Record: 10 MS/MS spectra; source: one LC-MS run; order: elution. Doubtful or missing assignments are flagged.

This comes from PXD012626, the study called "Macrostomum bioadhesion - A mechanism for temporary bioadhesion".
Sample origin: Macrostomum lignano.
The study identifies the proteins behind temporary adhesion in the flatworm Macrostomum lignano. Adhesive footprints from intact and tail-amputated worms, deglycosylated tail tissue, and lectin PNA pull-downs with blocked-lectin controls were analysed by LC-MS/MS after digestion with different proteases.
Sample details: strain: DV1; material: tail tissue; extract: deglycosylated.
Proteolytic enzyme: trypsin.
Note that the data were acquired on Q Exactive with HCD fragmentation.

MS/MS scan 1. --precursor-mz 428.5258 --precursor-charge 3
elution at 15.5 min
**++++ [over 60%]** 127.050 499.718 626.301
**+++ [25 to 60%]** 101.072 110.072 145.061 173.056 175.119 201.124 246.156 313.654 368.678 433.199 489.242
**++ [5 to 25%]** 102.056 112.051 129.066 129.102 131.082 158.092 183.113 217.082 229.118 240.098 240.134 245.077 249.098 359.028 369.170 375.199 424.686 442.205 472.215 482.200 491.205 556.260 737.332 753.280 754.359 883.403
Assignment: GDLDEQHNEAR, 0.99
Peak labels:
| m/z | ion |
|---|---|
| 101.072 | immonium Q |
| 102.056 | immonium E |
| 110.072 | immonium H |
| 145.061 | a2+ |
| 158.092 | y1-NH3+ |
| 173.056 | b2+ |
| 175.119 | y1+ |
| 201.124 | internal DL-CO |
| 217.082 | internal DE-CO |
| 229.118 | internal DL |
| 245.077 | internal DE |
| 246.156 | y2+ |
| 313.654 | y5++ |
| 368.678 | y6-H2O++ |
| 369.170 | y6-NH3++ |
| 375.199 | y3+ |
| 433.199 | y7-H2O++ |
| 442.205 | y7++ |
| 472.215 | y4-NH3+ |
| 489.242 | y4+ |
| 491.205 | y8-NH3++ |
| 499.718 | y8++ |
| 556.260 | y9++ |
| 626.301 | y5+ |
| 737.332 | y6-NH3+ |
| 754.359 | y6+ |
| 883.403 | y7+ |

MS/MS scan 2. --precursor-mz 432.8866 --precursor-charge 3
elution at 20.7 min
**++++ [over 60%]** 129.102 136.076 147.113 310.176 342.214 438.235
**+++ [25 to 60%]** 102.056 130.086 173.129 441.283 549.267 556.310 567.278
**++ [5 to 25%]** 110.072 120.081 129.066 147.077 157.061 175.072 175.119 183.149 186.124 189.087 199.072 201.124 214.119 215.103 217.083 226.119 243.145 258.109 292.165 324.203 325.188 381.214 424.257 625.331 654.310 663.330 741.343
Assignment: KNVVDSSEGAYK, 0.99
Peak labels:
| m/z | ion |
|---|---|
| 102.056 | immonium E |
| 129.066 | internal GA |
| 129.102 | y1-H2O+ |
| 130.086 | y1-NH3+ |
| 136.076 | immonium Y |
| 147.077 | y2-NH3++ |
| 147.113 | y1+ |
| 157.061 | internal SS-H2O |
| 175.072 | internal SS |
| 186.124 | internal NV-CO |
| 189.087 | internal SE-CO |
| 199.072 | internal SE-H2O |
| 214.119 | internal NV |
| 215.103 | internal VD |
| 217.083 | internal SE |
| 226.119 | b2-NH3+ |
| 243.145 | b2+ |
| 258.109 | internal EGA |
| 292.165 | y2-H2O+ |
| 310.176 | y2+ |
| 324.203 | b3-H2O+ |
| 325.188 | b3-NH3+ |
| 342.214 | b3+ |
| 381.214 | y3+ |
| 424.257 | b4-NH3+ |
| 438.235 | y4+ |
| 441.283 | b4+ |
| 549.267 | y5-H2O+ |
| 556.310 | b5+ |
| 567.278 | y5+ |
| 625.331 | b6-H2O+ |
| 654.310 | y6+ |
| 741.343 | y7+ |

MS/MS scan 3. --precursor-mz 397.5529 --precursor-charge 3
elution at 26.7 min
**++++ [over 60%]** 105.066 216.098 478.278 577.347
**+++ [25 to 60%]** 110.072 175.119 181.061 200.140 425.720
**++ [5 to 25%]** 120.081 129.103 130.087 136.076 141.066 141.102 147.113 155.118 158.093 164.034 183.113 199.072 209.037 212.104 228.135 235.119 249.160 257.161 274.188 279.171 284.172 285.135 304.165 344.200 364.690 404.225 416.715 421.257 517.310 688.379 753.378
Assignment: NIIPNAHFHK, 0.99
Peak labels:
| m/z | ion |
|---|---|
| 110.072 | immonium H |
| 120.081 | immonium F |
| 129.103 | y1-H2O+ |
| 130.087 | y1-NH3+ |
| 147.113 | y1+ |
| 200.140 | a2+ |
| 228.135 | b2+ |
| 284.172 | y2+ |
| 425.720 | y7++ |
| 753.378 | y6+ |

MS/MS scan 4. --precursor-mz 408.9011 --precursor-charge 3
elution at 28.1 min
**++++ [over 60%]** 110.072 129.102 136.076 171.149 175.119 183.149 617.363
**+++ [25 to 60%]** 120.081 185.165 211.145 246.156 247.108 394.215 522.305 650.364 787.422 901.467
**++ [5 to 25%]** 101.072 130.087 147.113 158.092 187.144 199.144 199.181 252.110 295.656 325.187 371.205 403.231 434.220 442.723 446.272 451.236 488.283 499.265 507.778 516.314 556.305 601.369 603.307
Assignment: LPINHQIAYR, 0.99
Peak labels:
| m/z | ion |
|---|---|
| 101.072 | immonium Q |
| 110.072 | immonium H |
| 136.076 | immonium Y |
| 158.092 | y1-NH3+ |
| 175.119 | y1+ |
| 183.149 | a2+ |
| 211.145 | b2+ |
| 252.110 | internal NH |
| 325.187 | internal PIN |
| 371.205 | y9+++ |
| 394.215 | y6++ |
| 442.723 | y7-NH3++ |
| 451.236 | y7++ |
| 499.265 | y8-NH3++ |
| 507.778 | y8++ |
| 522.305 | y4+ |
| 556.305 | y9++ |
| 650.364 | y5+ |
| 787.422 | y6+ |
| 901.467 | y7+ |

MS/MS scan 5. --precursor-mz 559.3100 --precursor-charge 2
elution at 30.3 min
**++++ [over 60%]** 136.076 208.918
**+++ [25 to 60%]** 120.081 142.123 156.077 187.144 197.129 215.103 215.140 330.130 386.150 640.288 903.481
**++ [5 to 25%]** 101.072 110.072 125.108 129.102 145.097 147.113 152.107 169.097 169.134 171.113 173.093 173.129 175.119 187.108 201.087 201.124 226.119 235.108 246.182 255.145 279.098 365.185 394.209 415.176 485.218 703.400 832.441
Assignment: LTAEGEASLVK, 0.99
Peak labels:
| m/z | ion |
|---|---|
| 129.102 | y1-H2O+ |
| 147.113 | y1+ |
| 187.144 | a2+ |
| 197.129 | b2-H2O+ |
| 215.140 | b2+ |
| 246.182 | y2+ |
| 703.400 | y7+ |
| 832.441 | y8+ |
| 903.481 | y9+ |

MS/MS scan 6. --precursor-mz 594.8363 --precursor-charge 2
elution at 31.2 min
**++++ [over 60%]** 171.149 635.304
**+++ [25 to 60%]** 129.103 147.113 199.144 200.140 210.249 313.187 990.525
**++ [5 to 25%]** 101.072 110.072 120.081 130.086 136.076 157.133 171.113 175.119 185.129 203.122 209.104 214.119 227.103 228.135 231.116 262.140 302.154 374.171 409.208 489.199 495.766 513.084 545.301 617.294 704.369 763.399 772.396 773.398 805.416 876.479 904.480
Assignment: VVNLKPEFDK, 0.99
Peak labels:
| m/z | ion |
|---|---|
| 120.081 | immonium F |
| 129.103 | y1-H2O+ |
| 130.086 | y1-NH3+ |
| 147.113 | y1+ |
| 171.149 | a2+ |
| 199.144 | b2+ |
| 200.140 | internal NL-CO |
| 214.119 | internal VN |
| 227.103 | internal PE |
| 228.135 | internal NL |
| 262.140 | y2+ |
| 313.187 | b3+ |
| 374.171 | internal PEF |
| 409.208 | y3+ |
| 489.199 | internal PEFD |
| 495.766 | y8++ |
| 545.301 | y9++ |
| 617.294 | y5-H2O+ |
| 635.304 | y5+ |
| 763.399 | y6+ |
| 876.479 | y7+ |
| 990.525 | y8+ |

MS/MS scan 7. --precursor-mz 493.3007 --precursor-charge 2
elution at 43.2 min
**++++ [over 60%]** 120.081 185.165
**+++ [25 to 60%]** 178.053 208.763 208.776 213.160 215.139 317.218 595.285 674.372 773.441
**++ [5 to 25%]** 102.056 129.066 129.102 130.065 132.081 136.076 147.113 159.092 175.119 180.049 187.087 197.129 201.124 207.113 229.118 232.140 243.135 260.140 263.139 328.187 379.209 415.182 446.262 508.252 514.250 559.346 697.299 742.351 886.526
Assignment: VLVDIEGLK, 0.99
Peak labels:
| m/z | ion |
|---|---|
| 102.056 | immonium E |
| 129.102 | y1-H2O+ |
| 147.113 | y1+ |
| 185.165 | a2+ |
| 213.160 | b2+ |
| 317.218 | y3+ |
| 328.187 | internal LVD |
| 415.182 | internal DIEG |
| 446.262 | y4+ |
| 559.346 | y5+ |
| 674.372 | y6+ |
| 773.441 | y7+ |
| 886.526 | y8+ |

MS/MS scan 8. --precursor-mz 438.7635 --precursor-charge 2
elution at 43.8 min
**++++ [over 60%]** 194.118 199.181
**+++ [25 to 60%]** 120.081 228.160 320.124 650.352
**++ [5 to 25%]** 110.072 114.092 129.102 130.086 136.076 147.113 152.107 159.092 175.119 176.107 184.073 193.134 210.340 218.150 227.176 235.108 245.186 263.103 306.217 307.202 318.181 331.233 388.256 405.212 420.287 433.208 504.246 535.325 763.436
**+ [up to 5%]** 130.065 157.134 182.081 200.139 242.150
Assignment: LIDFGLAK, 0.50; IIDFGLAK, 0.50
Mass alone cannot separate the I and L versions.
Peak labels under the best match:
| m/z | ion |
|---|---|
| 120.081 | immonium F |
| 129.102 | y1-H2O+ |
| 130.086 | y1-NH3+ |
| 147.113 | y1+ |
| 199.181 | a2+ |
| 200.139 | y2-H2O+ |
| 218.150 | y2+ |
| 227.176 | b2+ |
| 242.150 | internal GLA |
| 318.181 | internal FGL |
| 320.124 | internal DFG |
| 331.233 | y3+ |
| 388.256 | y4+ |
| 433.208 | internal IDFG |
| 535.325 | y5+ |
| 650.352 | y6+ |
| 763.436 | y7+ |

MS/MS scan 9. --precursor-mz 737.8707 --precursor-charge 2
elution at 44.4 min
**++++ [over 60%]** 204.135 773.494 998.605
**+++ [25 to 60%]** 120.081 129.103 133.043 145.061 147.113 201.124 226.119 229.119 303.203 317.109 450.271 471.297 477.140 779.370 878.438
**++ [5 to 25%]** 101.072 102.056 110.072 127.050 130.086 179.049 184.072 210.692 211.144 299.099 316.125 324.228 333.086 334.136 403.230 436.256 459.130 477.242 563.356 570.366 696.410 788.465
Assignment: GSGDC(+57.02)PQPLLFVGK, 0.99
Peak labels:
| m/z | ion |
|---|---|
| 101.072 | immonium Q |
| 120.081 | immonium F |
| 127.050 | b2-H2O+ |
| 129.103 | y1-H2O+ |
| 130.086 | y1-NH3+ |
| 133.043 | immonium C(cam) |
| 145.061 | b2+ |
| 147.113 | y1+ |
| 184.072 | b3-H2O+ |
| 204.135 | y2+ |
| 211.144 | internal PL |
| 226.119 | internal PQ |
| 299.099 | b4-H2O+ |
| 303.203 | y3+ |
| 317.109 | b4+ |
| 324.228 | internal PLL |
| 333.086 | internal GDC(+57.02) |
| 436.256 | internal PQPL |
| 450.271 | y4+ |
| 459.130 | b5-H2O+ |
| 471.297 | internal PLLF |
| 477.140 | b5+ |
| 563.356 | y5+ |
| 570.366 | internal PLLFV |
| 696.410 | internal PQPLLF |
| 773.494 | y7+ |
| 998.605 | y9+ |

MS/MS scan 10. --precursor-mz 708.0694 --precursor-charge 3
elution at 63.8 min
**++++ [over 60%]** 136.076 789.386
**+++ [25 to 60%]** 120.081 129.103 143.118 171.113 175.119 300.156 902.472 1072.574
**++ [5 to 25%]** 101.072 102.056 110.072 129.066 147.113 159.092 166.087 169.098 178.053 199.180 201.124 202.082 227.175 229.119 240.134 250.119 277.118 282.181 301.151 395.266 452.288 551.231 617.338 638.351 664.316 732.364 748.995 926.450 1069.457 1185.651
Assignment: AVEVGTVPALIGLLGDNASAVR, 0.90
Peak labels:
| m/z | ion |
|---|---|
| 102.056 | immonium E |
| 143.118 | a2+ |
| 169.098 | internal PA |
| 171.113 | b2+ |
| 175.119 | y1+ |
| 199.180 | internal LI-CO |
| 201.124 | internal TV |
| 227.175 | internal LI |
| 229.119 | internal VE |
| 282.181 | internal PAL |
| 300.156 | b3+ |
| 395.266 | internal PALI |
| 452.288 | internal PALIG |
| 617.338 | y6+ |
| 638.351 | b7-H2O+ |
| 732.364 | y7+ |
| 789.386 | y8+ |
| 902.472 | y9+ |
| 1072.574 | y11+ |
| 1185.651 | y12+ |